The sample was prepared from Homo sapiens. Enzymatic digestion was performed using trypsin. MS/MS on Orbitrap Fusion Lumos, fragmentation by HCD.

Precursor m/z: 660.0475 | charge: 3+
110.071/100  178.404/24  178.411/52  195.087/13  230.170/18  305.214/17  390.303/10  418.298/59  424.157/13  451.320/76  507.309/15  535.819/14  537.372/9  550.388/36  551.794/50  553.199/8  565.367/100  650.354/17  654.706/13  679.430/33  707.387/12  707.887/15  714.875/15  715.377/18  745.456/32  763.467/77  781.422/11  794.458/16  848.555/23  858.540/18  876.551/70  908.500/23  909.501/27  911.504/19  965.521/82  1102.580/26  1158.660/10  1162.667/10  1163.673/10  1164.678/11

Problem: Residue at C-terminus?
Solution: Lysine, written K.

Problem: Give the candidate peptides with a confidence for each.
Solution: (tmtpro)-LFPTIHGNDEVK(tmtpro) - 0.99

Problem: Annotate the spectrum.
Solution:
| m/z | ion |
|---|---|
| 110.071 | immonium H |
| 195.087 | int(HG) |
| 305.214 | whole tag |
| 390.303 | a1 |
| 418.298 | b1 |
| 424.157 | int(HGND) |
| 451.320 | y1 |
| 507.309 | b6++ |
| 535.819 | b7++ |
| 537.372 | a2 |
| 550.388 | y2 |
| 551.794 | y7++ |
| 565.367 | b2 |
| 650.354 | b9++ |
| 679.430 | y3 |
| 707.387 | y10++ |
| 707.887 | y10++ isotope |
| 714.875 | b10++ |
| 715.377 | b10++ isotope |
| 745.456 | b4-H2O |
| 763.467 | b4 |
| 794.458 | y4 |
| 848.555 | a5 |
| 858.540 | b5-H2O |
| 876.551 | b5 |
| 908.500 | y5 |
| 965.521 | y6 |
| 1102.580 | y7 |

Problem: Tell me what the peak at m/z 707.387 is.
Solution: m/z 707.387 represents y10++, namely the last 10 residues (PTIHGNDEVK), charge 2+.